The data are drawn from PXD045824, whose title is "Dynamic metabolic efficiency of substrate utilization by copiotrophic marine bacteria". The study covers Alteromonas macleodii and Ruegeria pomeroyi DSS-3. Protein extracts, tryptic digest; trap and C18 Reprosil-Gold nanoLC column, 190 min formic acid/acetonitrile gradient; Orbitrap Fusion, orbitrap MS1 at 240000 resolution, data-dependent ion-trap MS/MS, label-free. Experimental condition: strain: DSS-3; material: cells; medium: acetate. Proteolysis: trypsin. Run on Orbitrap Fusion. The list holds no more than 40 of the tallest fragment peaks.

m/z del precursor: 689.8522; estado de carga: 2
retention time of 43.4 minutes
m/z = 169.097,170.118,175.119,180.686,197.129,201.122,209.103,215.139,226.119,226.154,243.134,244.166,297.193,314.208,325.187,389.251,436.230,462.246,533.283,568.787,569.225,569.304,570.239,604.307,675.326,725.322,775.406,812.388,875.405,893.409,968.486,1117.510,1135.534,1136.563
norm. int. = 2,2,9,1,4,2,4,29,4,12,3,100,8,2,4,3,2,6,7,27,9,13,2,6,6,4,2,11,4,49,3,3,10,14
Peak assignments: {"244.166": "y2", "675.326": "y7", "812.388": "y8", "968.486": "y10", "1136.563": "y12", "568.787": "y12 2+", "243.134": "b2", "775.406": "b8", "1135.534": "b12", "226.154": "y2-H2O", "1117.510": "b12-H2O", "215.139": "a2", "169.097": "internal PA", "209.103": "internal HA", "226.119": "internal PAG", "325.187": "internal PAGV", "462.246": "internal PAGVH", "533.283": "internal PAGVHA"}
Leading candidate: EIPAGVHAASSDPK
Conf.: probable
Formula: C59H95N17O21 | Monoisotopic mass: 1377.6888 Da | Matched intensity: 67% | Backbone bonds with an ion: 6 of 13 | Precursor neutral mass: 1377.690 Da